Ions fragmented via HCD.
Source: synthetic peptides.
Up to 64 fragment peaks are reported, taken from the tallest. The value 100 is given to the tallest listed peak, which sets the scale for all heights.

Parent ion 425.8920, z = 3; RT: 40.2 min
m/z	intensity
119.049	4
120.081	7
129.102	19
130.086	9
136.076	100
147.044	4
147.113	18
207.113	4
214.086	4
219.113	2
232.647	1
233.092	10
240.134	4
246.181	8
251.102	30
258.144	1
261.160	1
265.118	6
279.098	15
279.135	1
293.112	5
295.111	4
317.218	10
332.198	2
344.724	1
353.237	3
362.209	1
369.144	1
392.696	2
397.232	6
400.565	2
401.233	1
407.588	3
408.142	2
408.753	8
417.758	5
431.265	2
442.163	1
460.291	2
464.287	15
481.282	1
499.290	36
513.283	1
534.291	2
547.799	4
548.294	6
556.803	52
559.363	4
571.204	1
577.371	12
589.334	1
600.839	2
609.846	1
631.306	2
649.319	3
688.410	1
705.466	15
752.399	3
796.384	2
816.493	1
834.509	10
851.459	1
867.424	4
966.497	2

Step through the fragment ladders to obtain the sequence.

The precursor at m/z 425.8920, charge 3+, has a neutral mass of 1274.654 Da.

y series read C-terminus first; origin at water plus a proton (19.018):
y1 147.113: +128.095 = K
y2 246.181: +99.068 = V
y3 317.218: +71.037 = A
y4 464.287: +147.069 = F
y5 577.371: +113.084 = L/I
y6 705.466: +128.095 = K
y7 834.509: +129.043 = E
MH+ minus the last y ion: 441.15 = a gap, left open

b series, read from the N-terminus, beginning at a proton (1.007):
b2 279.098: +278.091 = a gap (could be D + Y, or F + M, or M + M(+15.99), in either order)
b3 442.163: +163.065 = Y
b4 571.204: +129.041 = E

Reading, N- to C-terminus: [278.091 Da]YEKLFAVK (unresolved stretches are given as masses). Any L could be I.

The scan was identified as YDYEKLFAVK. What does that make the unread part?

Gap 278.091 -> YD (278.090)
The peptide's calculated mass is 1274.655 Da.

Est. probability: 99%
Fragment ions:
m/z 136.076: imm Y
m/z 556.803: y9²⁺
m/z 499.290: y8²⁺
m/z 251.102: a2
m/z 129.102: y1-H2O
m/z 147.113: y1
m/z 464.287: y4
m/z 279.098: b2
m/z 705.466: y6
m/z 577.371: y5
m/z 317.218: y3
m/z 834.509: y7
m/z 130.086: y1-NH3
m/z 408.753: y7-H2O²⁺
m/z 246.181: y2
m/z 120.081: imm F
m/z 265.118: YE-CO internal
m/z 548.294: y9-NH3²⁺
m/z 417.758: y7²⁺
m/z 293.112: YE internal
m/z 240.134: EK-H2O internal
m/z 547.799: y9-H2O²⁺
m/z 353.237: y6²⁺
m/z 408.142: DYE internal
m/z 332.198: LFA internal
m/z 219.113: FA internal
m/z 534.291: YEKL internal
m/z 460.291: KLFA internal
m/z 431.265: LFAV internal
m/z 571.204: b4
m/z 261.160: LF internal
m/z 816.493: y7-H2O
m/z 232.647: y4²⁺
m/z 344.724: y6-NH3²⁺
m/z 442.163: b3
m/z 258.144: EK internal